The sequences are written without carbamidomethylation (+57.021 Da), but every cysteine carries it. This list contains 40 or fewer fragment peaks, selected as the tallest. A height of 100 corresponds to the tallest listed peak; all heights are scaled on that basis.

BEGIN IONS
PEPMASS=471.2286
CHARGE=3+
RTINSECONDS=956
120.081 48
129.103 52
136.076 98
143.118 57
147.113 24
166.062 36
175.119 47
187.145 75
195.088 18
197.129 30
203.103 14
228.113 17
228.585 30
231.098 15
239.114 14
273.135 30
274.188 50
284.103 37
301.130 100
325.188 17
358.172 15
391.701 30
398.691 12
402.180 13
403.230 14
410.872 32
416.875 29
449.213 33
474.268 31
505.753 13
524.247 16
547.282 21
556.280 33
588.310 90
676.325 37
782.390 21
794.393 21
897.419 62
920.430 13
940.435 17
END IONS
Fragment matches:
ion	m/z
y1-H2O	129.103
immonium Y	136.076
y1	147.113
b3-H2O	325.188
y4	547.282
y5	676.325
y7	940.435
Candidate: QLTETYEEDRK, 0.90
Modifications: none
Theoretical neutral mass: 1410.6627 Da
Precursor error: +0.9 ppm
Explained intensity: 20%
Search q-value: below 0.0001
Species: Homo sapiens
Measured neutral mass: 1410.664 Da
Residues the ladder does not order: Q1-E4, T5-Y6, E8-R10

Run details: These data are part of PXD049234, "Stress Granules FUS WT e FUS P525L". The sample derives from Homo sapiens. Cleaved with trypsin. Peptides were fragmented with HCD and the spectra were recorded on Orbitrap Exploris 480.